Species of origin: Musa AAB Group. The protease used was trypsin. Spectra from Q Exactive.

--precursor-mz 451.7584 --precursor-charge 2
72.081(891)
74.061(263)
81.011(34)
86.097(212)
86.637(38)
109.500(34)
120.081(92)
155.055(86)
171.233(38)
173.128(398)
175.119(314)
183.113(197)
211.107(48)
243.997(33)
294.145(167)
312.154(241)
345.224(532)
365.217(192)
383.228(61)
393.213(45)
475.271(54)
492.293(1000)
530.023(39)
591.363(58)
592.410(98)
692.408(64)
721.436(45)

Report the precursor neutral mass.
The neutral mass is 901.502 Da, from (m/z − 1.00728) × 2.

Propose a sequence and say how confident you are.
(-17.03)-QVTVFGIR 99%

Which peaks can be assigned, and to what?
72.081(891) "imm. V"
74.061(263) "imm. T"
81.011(34) "unknown"
86.097(212) "imm. L/I"
86.637(38) "unknown"
109.500(34) "unknown"
120.081(92) "imm. F"
155.055(86) "unknown"
171.233(38) "unknown"
173.128(398) "unknown"
175.119(314) "y1"
183.113(197) "a2"
211.107(48) "b2"
243.997(33) "unknown"
294.145(167) "b3-H2O"
312.154(241) "b3"
345.224(532) "y3"
365.217(192) "unknown"
383.228(61) "unknown"
393.213(45) "b4-H2O"
475.271(54) "y4-NH3"
492.293(1000) "y4"
530.023(39) "unknown"
591.363(58) "y5"
592.410(98) "unknown"
692.408(64) "y6"
721.436(45) "unknown"

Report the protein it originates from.
Glyceraldehyde-3-phosphate dehydrogenase (GSMUA_147660.1, A0A804JBH0, Musa acuminata), residues 76 to 83 (other genes whose proteins hold it: 2).